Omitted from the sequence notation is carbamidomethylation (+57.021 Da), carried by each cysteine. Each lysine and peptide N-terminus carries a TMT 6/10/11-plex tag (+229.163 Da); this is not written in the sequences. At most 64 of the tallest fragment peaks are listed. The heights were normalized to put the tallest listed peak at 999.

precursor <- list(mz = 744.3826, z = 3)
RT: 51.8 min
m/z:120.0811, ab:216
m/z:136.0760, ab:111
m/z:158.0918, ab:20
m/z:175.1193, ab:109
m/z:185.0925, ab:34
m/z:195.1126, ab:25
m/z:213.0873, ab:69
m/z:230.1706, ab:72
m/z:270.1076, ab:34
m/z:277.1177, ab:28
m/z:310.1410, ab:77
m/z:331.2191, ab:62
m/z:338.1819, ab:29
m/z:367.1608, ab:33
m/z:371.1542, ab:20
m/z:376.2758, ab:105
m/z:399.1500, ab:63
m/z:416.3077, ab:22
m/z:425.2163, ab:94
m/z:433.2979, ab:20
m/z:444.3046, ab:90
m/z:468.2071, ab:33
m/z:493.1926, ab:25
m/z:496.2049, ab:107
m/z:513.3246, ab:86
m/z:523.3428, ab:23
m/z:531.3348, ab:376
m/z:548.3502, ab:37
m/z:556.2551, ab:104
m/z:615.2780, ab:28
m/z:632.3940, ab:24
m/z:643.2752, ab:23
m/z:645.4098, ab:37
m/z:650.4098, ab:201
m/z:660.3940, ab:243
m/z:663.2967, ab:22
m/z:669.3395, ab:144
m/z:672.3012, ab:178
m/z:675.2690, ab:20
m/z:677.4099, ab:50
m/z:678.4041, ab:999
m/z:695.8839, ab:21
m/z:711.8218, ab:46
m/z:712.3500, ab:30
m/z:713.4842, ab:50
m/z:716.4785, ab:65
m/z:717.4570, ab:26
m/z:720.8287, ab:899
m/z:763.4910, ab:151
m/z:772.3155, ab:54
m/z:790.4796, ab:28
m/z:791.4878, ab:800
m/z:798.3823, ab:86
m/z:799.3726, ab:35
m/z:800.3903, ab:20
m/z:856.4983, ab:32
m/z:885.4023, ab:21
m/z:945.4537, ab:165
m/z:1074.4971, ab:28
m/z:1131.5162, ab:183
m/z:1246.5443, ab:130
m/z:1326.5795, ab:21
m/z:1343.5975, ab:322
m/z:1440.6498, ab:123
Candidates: {"TISFIPPDGEFELMSYR": "99%"}
Mods: only the fixed ones; Chemical formula: C100[13C]4H156N21[15N]O30S; Protein match: AP-1 complex subunit mu-1 (Ap1m1, Q32Q06); Residues: 252-268; Organism: Rattus norvegicus; Order not shown by the fragments: none
Peak assignments:
  120.0811 immonium F
  136.0760 immonium Y
  158.0918 y_1-NH3
  175.1193 y_1
  185.0925 int(PD-CO)
  195.1126 int(PP)
  213.0873 int(PD)
  230.1706 whole tag
  270.1076 int(PDG)
  277.1177 int(EF)
  310.1410 int(PPD)
  331.2191 b_1
  338.1819 y_2
  367.1608 int(PPDG)
  399.1500 int(PDGE)
  416.3077 a_2
  425.2163 y_3
  444.3046 b_2
  496.2049 int(PPDGE)
  513.3246 b_3-H2O
  531.3348 b_3
  556.2551 y_4
  643.2752 int(PPDGEF)
  650.4098 a_4
  660.3940 b_4-H2O
  663.2967 y_11-H2O(2+)
  669.3395 y_5
  672.3012 y_11(2+)
  678.4041 b_4
  711.8218 y_12-H2O(2+)
  720.8287 y_12(2+)
  763.4910 a_5
  791.4878 b_5
  798.3823 y_6
  945.4537 y_7
  1074.4971 y_8
  1131.5162 y_9
  1246.5443 y_10
  1326.5795 y_11-NH3
  1343.5975 y_11
  1440.6498 y_12

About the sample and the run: The sample derives from Rattus norvegicus. The sample: material: adenohypophysis; multiplexed conditions: negative control and GnRH (gonadorelin) treated. Digestion enzyme: trypsin. Which instrument and fragmentation? Q Exactive HF and HCD.